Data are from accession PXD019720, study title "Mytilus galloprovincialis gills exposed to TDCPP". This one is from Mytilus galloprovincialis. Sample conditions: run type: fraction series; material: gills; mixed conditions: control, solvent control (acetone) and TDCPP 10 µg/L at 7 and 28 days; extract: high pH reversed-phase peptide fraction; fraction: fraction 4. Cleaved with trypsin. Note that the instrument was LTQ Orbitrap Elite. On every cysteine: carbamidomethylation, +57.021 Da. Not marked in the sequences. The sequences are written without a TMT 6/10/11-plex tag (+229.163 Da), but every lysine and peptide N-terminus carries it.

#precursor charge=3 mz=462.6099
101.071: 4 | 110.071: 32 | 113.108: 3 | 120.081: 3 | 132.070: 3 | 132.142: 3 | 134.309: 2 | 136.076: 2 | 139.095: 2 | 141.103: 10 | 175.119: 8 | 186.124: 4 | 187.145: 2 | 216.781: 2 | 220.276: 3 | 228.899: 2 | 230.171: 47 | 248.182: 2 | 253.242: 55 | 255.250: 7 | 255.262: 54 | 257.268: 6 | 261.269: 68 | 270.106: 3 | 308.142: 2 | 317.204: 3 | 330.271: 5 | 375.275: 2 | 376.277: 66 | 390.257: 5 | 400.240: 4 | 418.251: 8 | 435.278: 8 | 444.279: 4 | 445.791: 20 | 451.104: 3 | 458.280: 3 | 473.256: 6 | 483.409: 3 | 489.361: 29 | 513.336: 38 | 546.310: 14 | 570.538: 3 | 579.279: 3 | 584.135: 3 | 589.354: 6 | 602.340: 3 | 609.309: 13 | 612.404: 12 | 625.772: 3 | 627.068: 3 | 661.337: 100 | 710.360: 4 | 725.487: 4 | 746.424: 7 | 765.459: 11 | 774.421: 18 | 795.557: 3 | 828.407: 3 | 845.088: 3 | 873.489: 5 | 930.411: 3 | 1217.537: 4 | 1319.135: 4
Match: STQDIVHK
Conf.: 99%
Alternative assignments: none
Formula: C55[13C]8H106N14[15N]2O18
Bond coverage: 7 of 7
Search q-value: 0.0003
Precursor neutral mass: 1384.808 Da
Identified fragments: imm Q = 101.071, imm H = 110.071, intact tag = 230.171, b1 = 317.204, y1 = 376.277, a2 = 390.257, b2-H2O = 400.240, b2 = 418.251, y2 = 513.336, b3 = 546.310, y3 = 612.404, b4 = 661.337, y4 = 725.487, a5 = 746.424, b5 = 774.421, b6 = 873.489